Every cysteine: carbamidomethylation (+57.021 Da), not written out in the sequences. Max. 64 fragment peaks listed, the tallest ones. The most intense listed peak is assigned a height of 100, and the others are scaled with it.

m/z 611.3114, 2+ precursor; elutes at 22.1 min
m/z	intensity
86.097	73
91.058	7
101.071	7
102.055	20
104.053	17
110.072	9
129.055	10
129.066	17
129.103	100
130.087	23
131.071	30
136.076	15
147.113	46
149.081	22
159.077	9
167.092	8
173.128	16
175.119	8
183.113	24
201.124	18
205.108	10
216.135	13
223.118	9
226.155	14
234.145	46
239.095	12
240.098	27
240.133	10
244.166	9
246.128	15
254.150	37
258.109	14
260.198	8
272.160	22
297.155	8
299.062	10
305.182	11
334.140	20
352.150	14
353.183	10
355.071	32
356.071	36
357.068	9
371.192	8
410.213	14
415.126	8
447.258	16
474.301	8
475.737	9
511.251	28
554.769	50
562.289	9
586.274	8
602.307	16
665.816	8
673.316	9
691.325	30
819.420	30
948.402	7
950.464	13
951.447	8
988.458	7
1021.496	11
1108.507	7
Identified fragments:
- 129.103: y1-H2O
- 86.097: imm L/I
- 554.769: y11 2+
- 234.145: y2
- 147.113: y1
- 254.150: b3-H2O
- 819.420: y8
- 691.325: y7
- 511.251: y10 2+
- 183.113: b2-H2O
- 130.087: y1-NH3
- 272.160: b3
- 102.055: imm E
- 201.124: b2
- 104.053: imm M
- 602.307: precursor-H2O 2+
- 447.258: y5
- 173.128: a2
- 258.109: internal-DAA
- 410.213: y8 2+
- 216.135: y2-H2O
- 950.464: y9
- 305.182: y3
- 1021.496: y10
- 673.316: y7-H2O
- 562.289: y6
- 244.166: a3
- 159.077: internal-SA
- 475.737: y9 2+
Matches:
- LSAMKEDAAASK: 99%
Molecular formula: C50H88N14O19S; Monoisotopic mass: 1220.6071 Da; Precursor error: +0.9 ppm; Bonds covered: 10 of 11; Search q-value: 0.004; Specificity: one end was not made by the enzyme; Residues whose order the peaks leave open: none

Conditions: The sample was prepared from Mus musculus. Sample details: strain: B16F10; material: cells; genotype: stable expression of TurboID-MFN2; extract: streptavidin pull-down of biotinylated proteins. The proteins had been digested by trypsin. These are HCD spectra acquired on Q Exactive.